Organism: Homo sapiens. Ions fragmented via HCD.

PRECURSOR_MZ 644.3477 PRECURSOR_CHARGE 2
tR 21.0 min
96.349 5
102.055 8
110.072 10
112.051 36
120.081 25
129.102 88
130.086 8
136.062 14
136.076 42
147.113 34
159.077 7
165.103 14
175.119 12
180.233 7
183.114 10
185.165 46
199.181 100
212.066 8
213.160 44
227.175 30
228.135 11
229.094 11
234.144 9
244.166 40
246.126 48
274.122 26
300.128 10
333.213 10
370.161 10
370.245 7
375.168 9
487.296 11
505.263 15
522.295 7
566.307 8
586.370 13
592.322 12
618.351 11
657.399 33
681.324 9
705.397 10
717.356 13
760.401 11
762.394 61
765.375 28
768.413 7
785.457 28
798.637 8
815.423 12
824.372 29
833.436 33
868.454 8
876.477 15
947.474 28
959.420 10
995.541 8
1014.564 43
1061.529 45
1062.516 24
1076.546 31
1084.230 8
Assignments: 147.113 -> y1; 234.144 -> y2; 333.213 -> y3; 505.263 -> y5; 618.351 -> y6; 762.394 -> y8; 833.436 -> y9; 947.474 -> y10; 1061.529 -> y11; 227.175 -> b2; 129.102 -> y1-H2O; 130.086 -> y1-NH3; 815.423 -> y9-H2O; 199.181 -> a2; 300.128 -> NNA internal
Best candidate: LINNAGSLGDVSK [very strong, 99%]
PTMs: none | Monoisotopic mass: 1286.6830 Da | Matched intensity: 38% | Protein: Sepiapterin reductase (SPR, P35270) | Position in protein: 97-109 | Taxon: Homo sapiens | Measured neutral mass: 1286.681 Da